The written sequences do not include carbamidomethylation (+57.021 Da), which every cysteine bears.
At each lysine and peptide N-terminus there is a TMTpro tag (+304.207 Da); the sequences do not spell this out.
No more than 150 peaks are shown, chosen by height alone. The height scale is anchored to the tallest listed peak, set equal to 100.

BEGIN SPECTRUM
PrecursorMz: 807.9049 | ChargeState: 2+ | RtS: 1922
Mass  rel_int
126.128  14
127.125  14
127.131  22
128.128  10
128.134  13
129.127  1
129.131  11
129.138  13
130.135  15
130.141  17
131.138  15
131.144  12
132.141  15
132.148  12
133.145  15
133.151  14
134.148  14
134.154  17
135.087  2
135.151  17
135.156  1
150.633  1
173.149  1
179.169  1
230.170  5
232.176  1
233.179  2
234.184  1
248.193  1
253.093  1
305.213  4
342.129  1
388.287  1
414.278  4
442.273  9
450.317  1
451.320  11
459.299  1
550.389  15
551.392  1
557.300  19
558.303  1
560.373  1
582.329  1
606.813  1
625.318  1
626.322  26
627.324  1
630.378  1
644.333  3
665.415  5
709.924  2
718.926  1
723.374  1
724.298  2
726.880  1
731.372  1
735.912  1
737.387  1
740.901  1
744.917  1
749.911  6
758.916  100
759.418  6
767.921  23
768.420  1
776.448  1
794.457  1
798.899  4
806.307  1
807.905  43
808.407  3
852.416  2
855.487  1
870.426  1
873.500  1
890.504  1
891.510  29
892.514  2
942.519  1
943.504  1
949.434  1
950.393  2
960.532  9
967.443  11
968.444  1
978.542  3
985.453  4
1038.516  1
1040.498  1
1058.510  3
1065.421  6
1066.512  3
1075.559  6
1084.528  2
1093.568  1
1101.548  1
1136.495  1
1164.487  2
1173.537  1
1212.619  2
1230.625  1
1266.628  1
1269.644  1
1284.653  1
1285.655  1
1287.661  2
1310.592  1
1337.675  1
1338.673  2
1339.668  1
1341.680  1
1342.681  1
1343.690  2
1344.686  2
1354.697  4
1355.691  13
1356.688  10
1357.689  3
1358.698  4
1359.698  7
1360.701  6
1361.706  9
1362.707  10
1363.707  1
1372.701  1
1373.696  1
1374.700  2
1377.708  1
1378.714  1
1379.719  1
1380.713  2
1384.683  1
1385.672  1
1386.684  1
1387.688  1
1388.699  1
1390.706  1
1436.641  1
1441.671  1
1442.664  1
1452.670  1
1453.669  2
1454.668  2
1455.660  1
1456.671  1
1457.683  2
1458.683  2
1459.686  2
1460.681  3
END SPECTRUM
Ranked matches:
* HDS[+79.9663]PEDVK (99%)
Calculated monoisotopic mass: 1613.7947 Da
Precursor mass error: +0.3 ppm
Share of listed intensity explained: 75%
Bond coverage: 7 of 7
Species: Homo sapiens
Peak identities:
126.13: tag reporter
127.13: tag reporter
127.13: tag reporter
128.13: tag reporter
128.13: tag reporter
129.13: tag reporter
129.13: tag reporter
129.14: tag reporter
130.14: tag reporter
130.14: tag reporter
131.14: tag reporter
131.14: tag reporter
132.14: tag reporter
132.15: tag reporter
133.15: tag reporter
133.15: tag reporter
134.15: tag reporter
134.15: tag reporter
135.15: tag reporter
135.16: tag reporter
305.21: intact tag
342.13: PED internal
414.28: a1
442.27: b1
451.32: y1
550.39: y2
551.39: y2 iso1
557.30: b2
558.30: b2 iso1
626.32: b3-H3PO4
627.32: b3-H3PO4 iso1
665.42: y3
723.37: b4-H3PO4
724.30: b3
758.92: precursor-H3PO4++
759.42: precursor-H3PO4++ iso1
776.45: y4-H2O
794.46: y4
798.90: precursor-H2O++
807.91: precursor++
808.41: precursor++ iso1
852.42: b5-H3PO4
873.50: y5-H2O
891.51: y5
892.51: y5 iso1
950.39: b5
960.53: y6-H3PO4
967.44: b6-H3PO4
968.44: b6-H3PO4 iso1
1040.50: y6-H2O
1058.51: y6
1065.42: b6
1066.51: b7-H3PO4
1075.56: y7-H3PO4
1136.50: a7
1164.49: b7
1173.54: y7

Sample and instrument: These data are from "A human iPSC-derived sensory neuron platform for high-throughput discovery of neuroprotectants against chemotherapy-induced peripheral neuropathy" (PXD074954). The sample comes from Homo sapiens. Conditions of this sample: run type: fraction series; extract: Fe-NTA phosphopeptide enrichment; fraction: 19. Digested with trypsin. The peptide ions were fragmented by HCD; the mass spectrometer was Orbitrap Ascend.